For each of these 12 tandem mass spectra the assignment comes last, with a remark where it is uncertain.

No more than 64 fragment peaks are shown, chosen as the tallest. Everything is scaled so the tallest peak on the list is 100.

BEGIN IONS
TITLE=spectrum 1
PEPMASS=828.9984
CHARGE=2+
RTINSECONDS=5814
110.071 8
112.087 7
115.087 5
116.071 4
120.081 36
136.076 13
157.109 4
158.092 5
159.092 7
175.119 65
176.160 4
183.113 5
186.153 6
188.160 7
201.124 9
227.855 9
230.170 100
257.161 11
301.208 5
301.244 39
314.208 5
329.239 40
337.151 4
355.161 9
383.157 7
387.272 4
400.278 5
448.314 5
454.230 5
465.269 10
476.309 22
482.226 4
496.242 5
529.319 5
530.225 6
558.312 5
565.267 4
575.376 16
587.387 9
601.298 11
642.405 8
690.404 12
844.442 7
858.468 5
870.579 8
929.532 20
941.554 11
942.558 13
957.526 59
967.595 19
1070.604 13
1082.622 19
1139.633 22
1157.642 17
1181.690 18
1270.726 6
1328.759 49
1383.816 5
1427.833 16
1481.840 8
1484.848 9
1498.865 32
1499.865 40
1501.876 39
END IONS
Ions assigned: {"y1 +R": 175.12, "y3 +IV": 387.27, "y5 +SL": 587.39, "y8 +GLI": 870.58, "y9 +D[Dehydrated]": 967.60, "y10 +D": 1082.62, "y11 +V": 1181.69, "y12 +F": 1328.76, "b1 +[TMT6plex]-V": 329.24, "b2 +F": 476.31, "b3 +V": 575.38, "b4 +D": 690.40, "b6 +D[Dehydrated]G": 844.44, "b7 +L": 957.53, "b8 +I": 1070.60, "b9 +S": 1157.64, "b10 +L": 1270.73, "b11 +I": 1383.82, "y1-H2O": 157.11, "y1-NH3": 158.09, "y2-NH3": 257.16, "b9-H2O": 1139.63, "a1": 301.24, "a2": 448.31, "a7": 929.53, "int IS-H2O": 183.11, "int IS": 201.12, "int LIS": 314.21, "int DD[Dehydrated]GL": 383.16, "immonium R-NH3": 112.09, "immonium F": 120.08, "intact tag": 230.17}
Assignment: [TMT6plex]-VFVDD[Dehydrated]GLISLIVR - 90%
Share of listed intensity explained: 67%
Source protein: Pyruvate kinase (Pyk, O62619)
Organism: Drosophila melanogaster

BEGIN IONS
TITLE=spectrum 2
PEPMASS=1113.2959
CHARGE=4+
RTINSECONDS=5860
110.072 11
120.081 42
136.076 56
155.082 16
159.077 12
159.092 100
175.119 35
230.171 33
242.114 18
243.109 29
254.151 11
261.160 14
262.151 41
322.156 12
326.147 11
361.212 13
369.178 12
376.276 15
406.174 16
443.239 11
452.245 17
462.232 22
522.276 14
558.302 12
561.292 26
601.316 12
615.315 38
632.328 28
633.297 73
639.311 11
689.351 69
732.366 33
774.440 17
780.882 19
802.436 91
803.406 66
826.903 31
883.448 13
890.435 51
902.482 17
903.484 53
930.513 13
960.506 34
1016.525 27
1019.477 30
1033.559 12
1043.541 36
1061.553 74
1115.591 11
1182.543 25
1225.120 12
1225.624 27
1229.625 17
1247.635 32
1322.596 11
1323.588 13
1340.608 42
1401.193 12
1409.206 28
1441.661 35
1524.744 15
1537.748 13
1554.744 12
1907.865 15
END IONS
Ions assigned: {"y1 +R": 175.12, "y13++": 826.90, "y20++": 1225.12, "y24++": 1409.21, "y27++ +N[Deamidated]AA": 1537.75, "b6": 803.41, "b7 +V": 902.48, "b8 +N": 1016.53, "b9 +V": 1115.59, "immonium Y": 136.08, "intact tag": 230.17, "b7 isotope": 903.48, "y20++ isotope": 1225.62}
Assignment: [TMT6plex]-NVSTGDVNVEMN[Deamidated]AAPGVDLTQLLNNMRSQYEQLAEQNR with an M+1 precursor - 35%; alternatively [TMT6plex]-NVSTGDVNVEMNAAPGVDLTQLLNN[Deamidated]MRSQYEQLAEQNR with an M+1 precursor - 10%

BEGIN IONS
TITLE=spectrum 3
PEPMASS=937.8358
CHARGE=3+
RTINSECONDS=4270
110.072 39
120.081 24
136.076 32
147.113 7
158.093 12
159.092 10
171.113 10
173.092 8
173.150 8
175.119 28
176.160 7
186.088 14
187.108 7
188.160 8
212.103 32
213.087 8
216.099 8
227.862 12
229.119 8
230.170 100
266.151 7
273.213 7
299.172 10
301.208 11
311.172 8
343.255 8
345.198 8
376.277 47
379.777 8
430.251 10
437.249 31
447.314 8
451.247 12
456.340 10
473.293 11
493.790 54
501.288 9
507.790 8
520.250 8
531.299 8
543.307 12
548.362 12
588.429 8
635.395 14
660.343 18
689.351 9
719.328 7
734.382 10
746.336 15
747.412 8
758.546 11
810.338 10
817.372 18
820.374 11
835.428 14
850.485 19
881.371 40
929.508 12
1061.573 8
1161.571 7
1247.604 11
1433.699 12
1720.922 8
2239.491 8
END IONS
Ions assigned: {"y1 +R": 175.12, "y4 +IK[TMT6plex]I": 758.55, "y4++": 379.78, "b1 +[TMT6plex]-A": 301.21, "b2 +E": 430.25, "b3 +T": 531.30, "b4 +E": 660.34, "b5 +C[Carbamidomethyl]": 820.37, "y1-NH3": 158.09, "a1": 273.21, "immonium Y": 136.08, "intact tag": 230.17}
Assignment: [TMT6plex]-AETEC[Carbamidomethyl]QNTEYQQLLDIK[TMT6plex]IR with an M+1 precursor - 65%

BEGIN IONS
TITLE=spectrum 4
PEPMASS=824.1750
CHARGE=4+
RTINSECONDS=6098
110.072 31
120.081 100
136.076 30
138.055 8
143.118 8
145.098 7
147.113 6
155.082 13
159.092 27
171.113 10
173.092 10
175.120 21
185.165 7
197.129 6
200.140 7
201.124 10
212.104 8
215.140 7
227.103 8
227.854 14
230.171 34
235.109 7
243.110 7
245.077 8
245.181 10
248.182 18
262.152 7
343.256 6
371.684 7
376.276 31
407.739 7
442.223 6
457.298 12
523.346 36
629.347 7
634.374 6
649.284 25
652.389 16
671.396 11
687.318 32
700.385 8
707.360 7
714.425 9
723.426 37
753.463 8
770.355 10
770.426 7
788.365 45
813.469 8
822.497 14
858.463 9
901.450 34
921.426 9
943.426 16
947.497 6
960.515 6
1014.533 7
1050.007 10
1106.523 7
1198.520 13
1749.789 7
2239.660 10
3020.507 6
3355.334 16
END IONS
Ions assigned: {"y1 +K[TMT6plex]": 376.28, "y2 +F": 523.35, "y3 +E": 652.39, "y4 +A": 723.43, "y5 +V": 822.50, "b5": 687.32, "b6 +T": 788.37, "b7 +L": 901.45, "b8 +L": 1014.53, "b16++": 943.43, "b19++ +IVN": 1106.52, "y3-H2O": 634.37, "b6-H2O": 770.36, "int LG-CO": 143.12, "int LG": 171.11, "int TL-H2O": 197.13, "int TL": 215.14, "int ED": 245.08, "immonium H": 110.07, "immonium F": 120.08, "intact tag": 230.17}
Assignment: [TMT6plex]-STN[Ammonia-loss]GDTLLGGEDFDNHIVNFLVAEFK[TMT6plex] - 35%

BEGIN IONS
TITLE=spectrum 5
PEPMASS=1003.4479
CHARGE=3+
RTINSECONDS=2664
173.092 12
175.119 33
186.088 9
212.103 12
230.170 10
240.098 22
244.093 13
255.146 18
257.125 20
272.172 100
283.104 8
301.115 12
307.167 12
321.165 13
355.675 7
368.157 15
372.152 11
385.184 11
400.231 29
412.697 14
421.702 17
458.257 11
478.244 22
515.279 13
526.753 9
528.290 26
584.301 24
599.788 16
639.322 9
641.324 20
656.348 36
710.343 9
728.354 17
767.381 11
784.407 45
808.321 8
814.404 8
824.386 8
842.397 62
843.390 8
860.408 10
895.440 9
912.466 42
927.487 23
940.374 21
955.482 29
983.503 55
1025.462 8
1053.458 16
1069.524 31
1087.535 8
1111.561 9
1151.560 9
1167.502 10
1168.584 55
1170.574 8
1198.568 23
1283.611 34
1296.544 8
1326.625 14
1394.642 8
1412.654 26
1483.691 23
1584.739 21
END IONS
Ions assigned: {"y1 +R": 175.12, "y2 +P": 272.17, "y3 +Q": 400.23, "y4 +Q": 528.29, "y5 +Q": 656.35, "y6 +Q": 784.41, "y7 +Q": 912.47, "y8 +A": 983.50, "y9 +Q": 1111.56, "y10 +G": 1168.58, "y11 +D": 1283.61, "y12 +E": 1412.65, "y13 +A": 1483.69, "y14 +T": 1584.74, "b4": 458.26, "b5 +G": 515.28, "b9": 940.37, "b10 +L": 1053.46, "b11 +N": 1167.50, "b12 +E": 1296.54, "y2-NH3": 255.15, "y5-NH3": 639.32, "y6-NH3": 767.38, "y7-NH3": 895.44, "y10-NH3": 1151.56, "y12-H2O": 1394.64, "b6-H3PO4": 584.30, "b7-H3PO4": 641.32, "b8-H3PO4": 728.35, "b8-H2O": 808.32, "b9-H3PO4": 842.40, "b10-H3PO4": 955.48, "b11-H3PO4": 1069.52, "b12-H3PO4": 1198.57, "b13-H3PO4": 1326.63, "a10": 1025.46, "int TA": 173.09, "int GQ": 186.09, "int NE": 244.09, "int QQ": 257.13, "int DGQ": 301.12, "int NEQ": 372.15, "int QQQ": 385.18, "intact tag": 230.17}
Assignment: [TMT6plex]-GGGGGS[Phospho]GSNLNEQTAEDGQAQQQQQPR - 98%
Share of listed intensity explained: 80%

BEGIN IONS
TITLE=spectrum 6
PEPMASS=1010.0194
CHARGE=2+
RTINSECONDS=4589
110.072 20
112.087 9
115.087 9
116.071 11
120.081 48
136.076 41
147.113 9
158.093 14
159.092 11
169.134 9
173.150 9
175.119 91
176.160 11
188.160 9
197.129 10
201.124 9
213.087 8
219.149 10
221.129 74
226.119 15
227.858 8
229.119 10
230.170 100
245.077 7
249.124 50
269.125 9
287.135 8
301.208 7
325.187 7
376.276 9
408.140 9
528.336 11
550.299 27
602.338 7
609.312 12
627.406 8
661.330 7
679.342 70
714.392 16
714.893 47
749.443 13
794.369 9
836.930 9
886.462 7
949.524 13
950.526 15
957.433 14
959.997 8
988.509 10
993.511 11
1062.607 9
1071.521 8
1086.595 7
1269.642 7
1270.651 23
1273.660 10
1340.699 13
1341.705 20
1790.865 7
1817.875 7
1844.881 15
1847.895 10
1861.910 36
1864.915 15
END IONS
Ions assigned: {"y1 +R": 175.12, "y4 +FVE": 550.30, "y5 +E": 679.34, "y6 +D": 794.37, "y7 +Y": 957.43, "y9++ +K[TMT6plex]I": 714.39, "b2 +TF": 249.12, "b6": 949.52, "b7 +I": 1062.61, "b9 +YD": 1340.70, "y1-NH3": 158.09, "y2-NH3": 287.14, "y5-H2O": 661.33, "a2": 221.13, "int VE-CO": 201.12, "int VE": 229.12, "int ED": 245.08, "int YDE": 408.14, "int EDK[TMT6plex]": 602.34, "int DK[TMT6plex]IY": 749.44, "immonium R-NH3": 112.09, "immonium F": 120.08, "immonium Y": 136.08, "intact tag": 230.17, "b6 isotope": 950.53, "b9 isotope": 1341.71}
Assignment: TFVEDK[TMT6plex]IYDEFVER - 99%
Share of listed intensity explained: 61%

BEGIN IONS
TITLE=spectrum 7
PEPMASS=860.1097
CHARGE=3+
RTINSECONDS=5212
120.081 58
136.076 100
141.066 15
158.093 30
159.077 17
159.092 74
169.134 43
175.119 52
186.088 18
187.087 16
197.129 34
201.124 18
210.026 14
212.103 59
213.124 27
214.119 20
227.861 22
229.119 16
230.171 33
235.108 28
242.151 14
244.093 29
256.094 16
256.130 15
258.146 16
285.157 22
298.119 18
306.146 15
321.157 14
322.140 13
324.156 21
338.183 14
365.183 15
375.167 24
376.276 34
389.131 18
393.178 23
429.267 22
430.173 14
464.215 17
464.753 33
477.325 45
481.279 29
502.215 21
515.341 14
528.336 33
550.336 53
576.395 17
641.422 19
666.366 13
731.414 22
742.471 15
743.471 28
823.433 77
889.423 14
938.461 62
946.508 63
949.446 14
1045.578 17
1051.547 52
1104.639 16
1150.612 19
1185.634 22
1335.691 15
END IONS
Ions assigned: {"y1 +R": 175.12, "y2 +Y": 338.18, "y4 +IV": 550.34, "y7 +GTD": 823.43, "y8 +D": 938.46, "y9 +I": 1051.55, "y10 +V": 1150.61, "y12 +NA": 1335.69, "b2 +AS": 159.08, "b4 +AY": 393.18, "b5 +A": 464.22, "y1-NH3": 158.09, "y2-NH3": 321.16, "b2-H2O": 141.07, "b3-H2O": 212.10, "b4-H2O": 375.17, "a4": 365.18, "int VNA": 285.16, "int AYA": 306.15, "int SAY": 322.14, "int DGTD": 389.13, "int PVVNA": 481.28, "immonium Y": 136.08}
Assignment: ASAYALQDQPVVNAVIDGTDIVYR - 90%
Share of listed intensity explained: 42%
Source protein: Dihydrolipoyllysine-residue succinyltransferase component of 2-oxoglutarate dehydrogenase complex, mitochondrial (Dlst, Q9VGQ1)
Organism: Drosophila melanogaster

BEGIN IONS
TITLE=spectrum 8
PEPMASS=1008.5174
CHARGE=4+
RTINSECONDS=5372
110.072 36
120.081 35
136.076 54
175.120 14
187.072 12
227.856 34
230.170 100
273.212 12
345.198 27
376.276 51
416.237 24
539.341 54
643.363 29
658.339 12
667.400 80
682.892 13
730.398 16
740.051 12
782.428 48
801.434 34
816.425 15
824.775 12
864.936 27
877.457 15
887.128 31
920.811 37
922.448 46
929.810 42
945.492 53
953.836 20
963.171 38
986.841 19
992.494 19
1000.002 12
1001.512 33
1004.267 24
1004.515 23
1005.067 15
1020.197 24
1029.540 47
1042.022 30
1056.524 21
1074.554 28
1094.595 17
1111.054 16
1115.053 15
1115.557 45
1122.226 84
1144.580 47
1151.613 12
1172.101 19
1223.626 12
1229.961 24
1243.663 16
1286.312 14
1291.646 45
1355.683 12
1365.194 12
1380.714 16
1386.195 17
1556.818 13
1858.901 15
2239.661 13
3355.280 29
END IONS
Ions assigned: {"y1 +K[TMT6plex]": 376.28, "y2 +Y": 539.34, "y4 +GA": 667.40, "y5 +D": 782.43, "y6 +Y": 945.49, "y9 +VAQ": 1243.66, "y18++": 1151.61, "b1 +[TMT6plex]-D": 345.20, "b2 +A": 416.24, "b4 +LN": 643.36, "b5 +S": 730.40, "b6 +A": 801.43, "b8 +LD": 1029.54, "b9 +D": 1144.58, "b14++": 864.94, "b15++ +D": 922.45, "b20+++": 824.78, "b23+++ +GEE": 929.81, "y7-NH3": 1056.52, "y10-NH3": 1355.68, "b18-NH3++": 1115.05, "int GE": 187.07, "immonium F": 120.08, "immonium Y": 136.08, "intact tag": 230.17, "b18-NH3++ isotope": 1115.56}
Assignment: [TMT6plex]-DALNSALDDELARDDRVFILGEEVAQYDGAYK[TMT6plex] with an M+1 precursor - 99%
Share of listed intensity explained: 53%
Source protein: Pyruvate dehydrogenase E1 component subunit beta, mitochondrial (Pdhb, Q7K5K3)
Organism: Drosophila melanogaster

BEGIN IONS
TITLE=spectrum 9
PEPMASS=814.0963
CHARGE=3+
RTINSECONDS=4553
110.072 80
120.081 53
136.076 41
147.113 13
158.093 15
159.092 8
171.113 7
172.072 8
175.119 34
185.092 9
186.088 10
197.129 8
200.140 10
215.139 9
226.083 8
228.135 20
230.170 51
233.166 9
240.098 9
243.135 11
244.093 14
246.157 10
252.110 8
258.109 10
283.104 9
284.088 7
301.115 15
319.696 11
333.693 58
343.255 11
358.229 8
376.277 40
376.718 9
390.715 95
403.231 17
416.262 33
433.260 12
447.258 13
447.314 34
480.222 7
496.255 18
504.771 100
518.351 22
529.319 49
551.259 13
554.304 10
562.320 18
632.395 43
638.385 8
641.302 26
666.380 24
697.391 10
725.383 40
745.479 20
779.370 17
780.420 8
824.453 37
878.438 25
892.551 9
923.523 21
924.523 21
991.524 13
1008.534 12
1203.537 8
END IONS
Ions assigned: {"y1 +K[TMT6plex]": 376.28, "y2 +A": 447.31, "y3 +A": 518.35, "y4 +N": 632.40, "y5 +I": 745.48, "y6 +F": 892.55, "y11++": 725.38, "b2 +LG": 171.11, "b5 +EHN": 551.26, "b7 +ID": 779.37, "b8 +V": 878.44, "b9 +L": 991.52, "int EGN-H2O": 283.10, "int EGN": 301.12, "int HNID": 480.22, "immonium H": 110.07, "immonium F": 120.08, "intact tag": 230.17}
Assignment: LGEHNIDVLEGNEQFINAAK[TMT6plex] - 99%
Share of listed intensity explained: 35%
Source protein: Trypsin (P00761)
Organism: Sus scrofa

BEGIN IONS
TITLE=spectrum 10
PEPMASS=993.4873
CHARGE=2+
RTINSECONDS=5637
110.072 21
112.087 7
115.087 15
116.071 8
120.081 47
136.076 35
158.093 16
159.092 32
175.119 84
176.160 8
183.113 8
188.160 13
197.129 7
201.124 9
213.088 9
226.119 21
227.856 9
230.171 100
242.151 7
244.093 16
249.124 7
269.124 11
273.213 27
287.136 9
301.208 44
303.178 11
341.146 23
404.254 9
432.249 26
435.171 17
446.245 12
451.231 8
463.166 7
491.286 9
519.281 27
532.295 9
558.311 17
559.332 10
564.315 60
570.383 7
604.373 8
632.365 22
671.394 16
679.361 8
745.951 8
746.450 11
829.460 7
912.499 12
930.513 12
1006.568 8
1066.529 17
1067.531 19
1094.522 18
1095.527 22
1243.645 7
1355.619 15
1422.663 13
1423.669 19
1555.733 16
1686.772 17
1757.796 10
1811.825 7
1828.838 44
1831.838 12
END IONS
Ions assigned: {"y1 +R": 175.12, "y3 +FE": 451.23, "y4 +I": 564.32, "b1 +[TMT6plex]-A": 301.21, "b2 +M": 432.25, "b3 +S": 519.28, "b4 +I": 632.37, "b8": 1094.52, "b11 +VND": 1422.66, "y1-NH3": 158.09, "y2-NH3": 287.14, "a1": 273.21, "a2": 404.25, "a3": 491.29, "a4": 604.37, "a8": 1066.53, "int MN[Ammonia-loss]SF": 463.17, "immonium R-NH3": 112.09, "immonium F": 120.08, "intact tag": 230.17, "a8 isotope": 1067.53, "b8 isotope": 1095.53, "b11 isotope": 1423.67}
Assignment: [TMT6plex]-AMSIMN[Ammonia-loss]SFVNDIFER - 60%; alternatively [TMT6plex]-AMSIMNSFVN[Ammonia-loss]DIFER - 5%
Localization is not certain.

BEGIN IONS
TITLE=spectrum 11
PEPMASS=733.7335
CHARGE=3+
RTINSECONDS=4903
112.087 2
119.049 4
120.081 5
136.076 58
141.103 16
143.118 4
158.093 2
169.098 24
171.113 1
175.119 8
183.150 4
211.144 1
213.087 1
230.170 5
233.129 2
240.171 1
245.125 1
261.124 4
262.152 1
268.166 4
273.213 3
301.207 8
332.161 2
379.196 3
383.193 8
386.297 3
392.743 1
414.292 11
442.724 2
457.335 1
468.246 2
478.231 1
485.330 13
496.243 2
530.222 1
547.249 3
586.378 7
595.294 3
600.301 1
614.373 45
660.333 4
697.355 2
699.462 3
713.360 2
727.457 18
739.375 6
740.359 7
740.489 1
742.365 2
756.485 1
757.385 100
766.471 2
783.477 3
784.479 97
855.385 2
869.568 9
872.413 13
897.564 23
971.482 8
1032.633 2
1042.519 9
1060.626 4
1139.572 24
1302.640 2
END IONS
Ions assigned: {"y1 +R": 175.12, "y2 +S": 262.15, "y5 +D[Dehydrated]ST": 547.25, "y6 +L": 660.33, "y7 +P": 757.39, "y7++": 379.20, "y8 +D": 872.41, "y9 +V": 971.48, "y10 +A": 1042.52, "y11 +P": 1139.57, "y12 +Y": 1302.64, "b1 +[TMT6plex]-A": 301.21, "b2 +I": 414.29, "b3 +A": 485.33, "b4 +E": 614.37, "b5 +L": 727.46, "b6 +G": 784.48, "b7 +I": 897.56, "b8 +Y": 1060.63, "y1-NH3": 158.09, "y2-NH3": 245.13, "y5-NH3": 530.22, "y7-H2O": 739.38, "y7-NH3": 740.36, "y8-NH3": 855.39, "b6-H2O": 766.47, "a1": 273.21, "a2": 386.30, "a3": 457.34, "a4": 586.38, "a5": 699.46, "a6": 756.49, "a7": 869.57, "a8": 1032.63, "int PA-CO": 141.10, "int LG-CO": 143.12, "int PA": 169.10, "int LG": 171.11, "int PL-CO": 183.15, "int PL": 211.14, "int DP": 213.09, "int YP-CO": 233.13, "int YP": 261.12, "int PAV": 268.17, "int YPA": 332.16, "int PAVD": 383.19, "int PLD[Dehydrated]ST": 496.24, "immonium R-NH3": 112.09, "immonium Y": 136.08, "intact tag": 230.17}
Assignment: [TMT6plex]-AIAELGIYPAVDPLD[Dehydrated]STSR - 65%; alternatively [TMT6plex]-AIAELGIYPAVDPLDST[Dehydrated]SR - 15%; alternatively [TMT6plex]-AIAELGIYPAVDPLDS[Dehydrated]TSR - 10%
Localization is not certain.

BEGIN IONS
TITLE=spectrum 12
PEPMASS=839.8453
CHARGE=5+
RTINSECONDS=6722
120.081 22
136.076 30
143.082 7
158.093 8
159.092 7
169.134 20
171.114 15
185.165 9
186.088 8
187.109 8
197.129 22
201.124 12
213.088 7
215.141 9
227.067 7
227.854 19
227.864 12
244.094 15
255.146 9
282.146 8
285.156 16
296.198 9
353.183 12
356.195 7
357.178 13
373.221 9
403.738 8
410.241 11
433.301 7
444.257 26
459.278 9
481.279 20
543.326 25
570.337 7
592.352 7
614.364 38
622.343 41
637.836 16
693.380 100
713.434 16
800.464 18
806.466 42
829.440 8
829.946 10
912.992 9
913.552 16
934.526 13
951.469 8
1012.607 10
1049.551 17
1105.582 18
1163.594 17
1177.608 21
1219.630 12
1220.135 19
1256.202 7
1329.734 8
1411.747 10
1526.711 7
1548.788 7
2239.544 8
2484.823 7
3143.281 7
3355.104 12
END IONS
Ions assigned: {"y3 +TPR": 373.22, "y4 +A": 444.26, "y5 +V": 543.33, "y6 +A": 614.36, "y7 +V": 713.43, "y8 +S": 800.46, "y9 +I": 913.55, "y20++": 1105.58, "y22++ +ID": 1219.63, "b3 +[TMT6plex]-ASA": 459.28, "b4 +Y": 622.34, "b5 +A": 693.38, "b6 +L": 806.47, "b7 +Q": 934.53, "b8 +D": 1049.55, "b9 +Q": 1177.61, "y1-NH3": 158.09, "y2-NH3": 255.15, "y3-NH3": 356.20, "int PV-CO": 169.13, "int AV": 171.11, "int NA": 186.09, "int SV": 187.11, "int PV": 197.13, "int IS": 201.12, "int QD": 244.09, "int VNA": 285.16, "int PVV": 296.20, "int LQD": 357.18, "int PVVN": 410.24, "int PVVNA": 481.28, "immonium Y": 136.08, "y22++ isotope": 1220.14}
Assignment: [TMT6plex]-ASAYALQDQPVVNAVIDGTDIVYRDYVDISVAVATPR with an M+1 precursor - 90%
Share of listed intensity explained: 69%
Source protein: Dihydrolipoyllysine-residue succinyltransferase component of 2-oxoglutarate dehydrogenase complex, mitochondrial (Dlst, Q9VGQ1)
Organism: Drosophila melanogaster

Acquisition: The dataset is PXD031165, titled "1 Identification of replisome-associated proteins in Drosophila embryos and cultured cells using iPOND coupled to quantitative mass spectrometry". In terms of species, the sample is from Drosophila melanogaster. The sample: extract: iPOND streptavidin pull-down of EdU-labelled nascent chromatin; multiplexed conditions: EdU pulse and thymidine chase replicates. Protease for the digest: trypsin. These are HCD spectra.